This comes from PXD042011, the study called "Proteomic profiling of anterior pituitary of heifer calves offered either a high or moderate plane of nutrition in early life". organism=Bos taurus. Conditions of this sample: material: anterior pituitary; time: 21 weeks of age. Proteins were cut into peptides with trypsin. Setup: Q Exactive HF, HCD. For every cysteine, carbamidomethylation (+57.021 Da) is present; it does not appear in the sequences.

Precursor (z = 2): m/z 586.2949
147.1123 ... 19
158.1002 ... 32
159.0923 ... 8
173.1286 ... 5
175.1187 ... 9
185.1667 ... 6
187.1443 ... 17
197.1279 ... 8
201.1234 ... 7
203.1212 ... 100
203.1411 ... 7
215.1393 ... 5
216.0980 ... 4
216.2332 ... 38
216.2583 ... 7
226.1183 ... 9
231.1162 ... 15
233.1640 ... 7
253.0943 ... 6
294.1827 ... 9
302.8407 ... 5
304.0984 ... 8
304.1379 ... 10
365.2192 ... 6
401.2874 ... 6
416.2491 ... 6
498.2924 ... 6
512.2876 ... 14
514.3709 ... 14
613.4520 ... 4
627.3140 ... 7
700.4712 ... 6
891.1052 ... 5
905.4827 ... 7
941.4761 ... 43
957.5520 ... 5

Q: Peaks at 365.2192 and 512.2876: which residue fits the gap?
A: The distance between the peaks is 147.0684, which fits the residue mass of phenylalanine (F), 147.0684.

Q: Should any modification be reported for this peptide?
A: None.

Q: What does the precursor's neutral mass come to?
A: Applying (m/z − 1.00728) × 2 yields 1170.575 Da.

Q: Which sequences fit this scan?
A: MVSNLDFAFK
Confidence: 99%
Other candidates: none

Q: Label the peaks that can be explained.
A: y1 at 147.1123; y2 at 294.1827; y3 at 365.2192; y4 at 512.2876; y5 at 627.3140; y8 at 941.4761; b2 at 231.1162; a2 at 203.1212

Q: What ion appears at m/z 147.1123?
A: The peak at m/z 147.1123 is the ion y1, which here means the last residue (K), charge 1+.

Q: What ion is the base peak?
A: The ion at m/z 203.1212 is a2, corresponding to the first 2 residues (MV), charge 1+, minus CO.